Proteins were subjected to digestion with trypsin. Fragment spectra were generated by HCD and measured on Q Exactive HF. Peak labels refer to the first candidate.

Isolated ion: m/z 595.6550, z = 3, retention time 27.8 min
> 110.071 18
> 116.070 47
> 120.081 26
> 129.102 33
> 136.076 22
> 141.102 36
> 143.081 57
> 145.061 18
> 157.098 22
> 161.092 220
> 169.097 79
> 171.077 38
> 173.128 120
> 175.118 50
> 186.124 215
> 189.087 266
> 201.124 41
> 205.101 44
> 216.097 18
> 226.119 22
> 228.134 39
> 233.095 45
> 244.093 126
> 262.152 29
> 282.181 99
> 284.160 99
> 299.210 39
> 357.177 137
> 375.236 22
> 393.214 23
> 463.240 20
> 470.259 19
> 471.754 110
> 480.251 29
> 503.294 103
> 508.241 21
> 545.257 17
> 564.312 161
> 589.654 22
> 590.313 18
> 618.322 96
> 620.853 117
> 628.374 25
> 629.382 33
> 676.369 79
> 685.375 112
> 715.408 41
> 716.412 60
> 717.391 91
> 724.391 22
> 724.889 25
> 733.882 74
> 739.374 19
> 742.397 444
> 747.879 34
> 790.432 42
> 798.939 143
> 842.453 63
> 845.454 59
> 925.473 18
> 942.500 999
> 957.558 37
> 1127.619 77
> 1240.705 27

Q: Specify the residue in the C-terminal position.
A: R = arginine.

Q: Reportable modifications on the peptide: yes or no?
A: Yes, the following: carbamidomethylation on K7.

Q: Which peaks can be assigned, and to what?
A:
175.118 → y1 +R
262.152 → y2 +S
375.236 → y3 +L
503.294 → y4 +Q
618.322 → y5 +D
717.391 → y6 +V
845.454 → y7 +Q
942.500 → y8 +P
471.754 → y8++
1127.619 → y9 +K[Carbamidomethyl]
564.312 → y9++
1240.705 → y10 +L
620.853 → y10++
685.375 → y11++ +E
742.397 → y12++ +N
798.939 → y13++ +I
842.453 → y14++ +S
189.087 → b2 +TS
545.257 → b5 +INE
925.473 → y8-NH3
463.240 → y8-NH3++
676.369 → y11-H2O++
733.882 → y12-NH3++
790.432 → y13-NH3++
171.077 → b2-H2O
284.160 → b3-H2O
161.092 → a2
589.654 → parent-H2O+++
173.128 → internal SI-CO
201.124 → internal SI
216.097 → internal NE-CO
226.119 → internal PQ
228.134 → internal IN
244.093 → internal NE
299.210 → internal LK[Carbamidomethyl]
357.177 → internal INE
470.259 → internal INEL

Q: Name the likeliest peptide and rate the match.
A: TSINELK[Carbamidomethyl]PQVDQLSR
Match confidence: probable, 90%

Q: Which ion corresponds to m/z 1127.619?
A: The peak at m/z 1127.619 belongs to y9, i.e. the last 9 residues (KPQVDQLSR), charge 1+.

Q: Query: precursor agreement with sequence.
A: Calculated m/z: 595.6549; error: +0.2 ppm.